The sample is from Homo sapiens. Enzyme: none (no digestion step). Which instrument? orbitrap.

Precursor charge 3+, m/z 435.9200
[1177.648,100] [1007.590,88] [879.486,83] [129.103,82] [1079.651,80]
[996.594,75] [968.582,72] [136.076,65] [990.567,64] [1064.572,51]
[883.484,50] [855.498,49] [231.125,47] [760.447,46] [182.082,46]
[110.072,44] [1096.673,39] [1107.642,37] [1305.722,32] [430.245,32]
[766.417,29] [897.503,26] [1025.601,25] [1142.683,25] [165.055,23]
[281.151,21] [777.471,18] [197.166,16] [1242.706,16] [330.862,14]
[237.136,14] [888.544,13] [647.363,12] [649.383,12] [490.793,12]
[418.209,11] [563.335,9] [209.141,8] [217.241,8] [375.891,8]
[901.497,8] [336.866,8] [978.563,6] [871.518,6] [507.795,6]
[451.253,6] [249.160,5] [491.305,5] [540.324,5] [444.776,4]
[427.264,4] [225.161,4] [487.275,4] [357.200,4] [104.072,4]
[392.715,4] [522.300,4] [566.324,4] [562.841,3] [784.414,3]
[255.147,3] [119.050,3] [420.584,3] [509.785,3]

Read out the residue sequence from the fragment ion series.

Since the precursor at m/z 435.9200 has charge 3+, its neutral mass is 1304.738 Da.

For the y series, read from the C-terminus and start from water plus a proton (19.018):
y1 182.082: +163.064 = Y
y2 281.151: +99.069 = V
y3 418.209: +137.058 = H
y? 901.497: +483.288 = residues not identified by this step
y? 1064.572: +163.075 = Y
y? 1177.648: +113.076 = L/I
Beyond the last y ion, up to the whole peptide (MH+): 128.10 = K

b series | from N-terminus | start H+ (1.007):
b? 760.447: +759.440 = residues not identified by this step
b? 888.544: +128.097 = K
b? 1025.601: +137.057 = H
Step from the last b ion to MH+ less water: 262.13 = a gap (could be V + Y, in either order)

b 760.447 plus y 901.497 differs from the neutral mass plus two protons by 355.19 = residues not identified by this step

From these steps alone: KLY<355.19>KHVY. L stands for leucine or isoleucine, which have the same mass.

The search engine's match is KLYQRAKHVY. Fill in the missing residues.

355.19 Da is QRA, whose residues add up to 355.197.
Calculated mass 1304.735 Da; observed 1304.738 Da.

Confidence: 99%
Peaks accounted for: y1 (182.082) | y2 (281.151) | y3 (418.209) | y7 (901.497) | y7^2 (451.253) | y8 (1064.572) | y9 (1177.648) | b6 (760.447) | b7 (888.544) | b7^2 (444.776) | b8 (1025.601) | b9^2 (562.841) | b2-NH3 (225.161) | b7-NH3 (871.518) | b8-H2O (1007.590) | b9-NH3 (1107.642) | prec-NH3^3 (430.245) | imm(H) (110.072) | imm(Y) (136.076)